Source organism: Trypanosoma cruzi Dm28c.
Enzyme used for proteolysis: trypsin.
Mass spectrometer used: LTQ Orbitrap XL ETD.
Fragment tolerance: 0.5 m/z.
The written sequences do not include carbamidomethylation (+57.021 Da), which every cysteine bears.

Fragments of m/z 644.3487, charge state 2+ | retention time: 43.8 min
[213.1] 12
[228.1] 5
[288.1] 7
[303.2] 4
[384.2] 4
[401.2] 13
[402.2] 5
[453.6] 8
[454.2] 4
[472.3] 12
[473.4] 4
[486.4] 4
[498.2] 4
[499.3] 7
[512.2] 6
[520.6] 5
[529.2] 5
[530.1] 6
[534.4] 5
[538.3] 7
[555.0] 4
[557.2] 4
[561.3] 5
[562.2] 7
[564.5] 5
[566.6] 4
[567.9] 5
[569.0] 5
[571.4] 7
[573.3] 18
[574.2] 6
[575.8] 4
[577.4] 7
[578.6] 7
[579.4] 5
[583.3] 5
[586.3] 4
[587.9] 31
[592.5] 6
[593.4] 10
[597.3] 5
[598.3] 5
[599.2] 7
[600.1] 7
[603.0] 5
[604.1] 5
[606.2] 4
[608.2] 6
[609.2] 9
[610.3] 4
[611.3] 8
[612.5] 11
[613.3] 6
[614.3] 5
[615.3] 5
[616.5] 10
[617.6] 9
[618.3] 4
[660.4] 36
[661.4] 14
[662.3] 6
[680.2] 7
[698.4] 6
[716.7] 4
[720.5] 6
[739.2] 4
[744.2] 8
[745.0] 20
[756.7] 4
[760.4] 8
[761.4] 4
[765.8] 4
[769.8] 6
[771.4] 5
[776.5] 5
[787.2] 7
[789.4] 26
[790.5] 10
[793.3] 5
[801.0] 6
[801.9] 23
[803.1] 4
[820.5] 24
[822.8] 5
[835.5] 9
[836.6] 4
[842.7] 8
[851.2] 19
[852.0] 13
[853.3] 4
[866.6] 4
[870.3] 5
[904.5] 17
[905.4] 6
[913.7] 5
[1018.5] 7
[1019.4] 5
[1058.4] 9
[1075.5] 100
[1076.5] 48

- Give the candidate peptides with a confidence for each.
  IVGNDESTALLR (0.99)

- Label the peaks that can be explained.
  288.1 [y(2)] | 401.2 [y(3)] | 472.3 [y(4)] | 573.3 [y(5)] | 660.4 [y(6)] | 789.4 [y(7)] | 904.5 [y(8)] | 1018.5 [y(9)] | 1075.5 [y(10)] | 587.9 [y(11)²⁺] | 213.1 [b(2)] | 384.2 [b(4)] | 499.3 [b(5)] | 771.4 [y(7)-H2O] | 1058.4 [y(10)-NH3] | 611.3 [b(6)-NH3] | 473.4 [y(4) isotope] | 574.2 [y(5) isotope] | 661.4 [y(6) isotope] | 790.5 [y(7) isotope] | 905.4 [y(8) isotope] | 1019.4 [y(9) isotope] | 1076.5 [y(10) isotope]